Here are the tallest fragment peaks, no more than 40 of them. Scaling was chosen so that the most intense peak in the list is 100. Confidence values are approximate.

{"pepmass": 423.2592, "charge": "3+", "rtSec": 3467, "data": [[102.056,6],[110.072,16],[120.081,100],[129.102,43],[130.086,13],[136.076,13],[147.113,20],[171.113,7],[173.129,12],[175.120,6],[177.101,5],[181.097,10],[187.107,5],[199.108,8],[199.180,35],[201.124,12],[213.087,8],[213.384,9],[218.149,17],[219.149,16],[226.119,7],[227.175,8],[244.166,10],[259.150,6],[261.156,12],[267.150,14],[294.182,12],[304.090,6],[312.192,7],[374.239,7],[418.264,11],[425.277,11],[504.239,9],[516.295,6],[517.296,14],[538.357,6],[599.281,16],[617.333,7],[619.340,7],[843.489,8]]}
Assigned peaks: y1 (147.11); y2 (261.16); y4 (504.24); y5 (617.33); y7 (843.49); b2 (227.18); b4 (425.28); b5 (538.36); y1-H2O (129.10); y1-NH3 (130.09); a2 (199.18); int. IPT-H2O (294.18); int. IPT (312.19)
Peptide matches:
  LIPTLLIQDNK, probability 99%
Modified residues: none
Precursor error: +0.8 ppm
Share of listed intensity explained: 35%
Cleavages seen: 7 of 10
Precursor neutral mass: 1266.756 Da
Order not shown by the fragments: P3-T4, Q8-D9

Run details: Sample source (organism): Maribacter sp. MAR_2009_72. Cells pelleted, bead-beating lysis, short SDS-PAGE run, in-gel trypsin digestion, C18 desalting; EASY-nLC 1200 with self-packed C18 column, 85 min gradient, Q Exactive HF data-dependent top 15 acquisition, label-free quantification. The sample: strain: MAR_2009_72 (DSM 29384); material: cells; medium: HaHa_100V with 0.3 g/L casamino acids; treatment: galactose; dose: 2 g/L; time: harvest at OD600 0.25. Proteins were subjected to digestion with trypsin. Instrument: Q Exactive HF; fragmentation: HCD.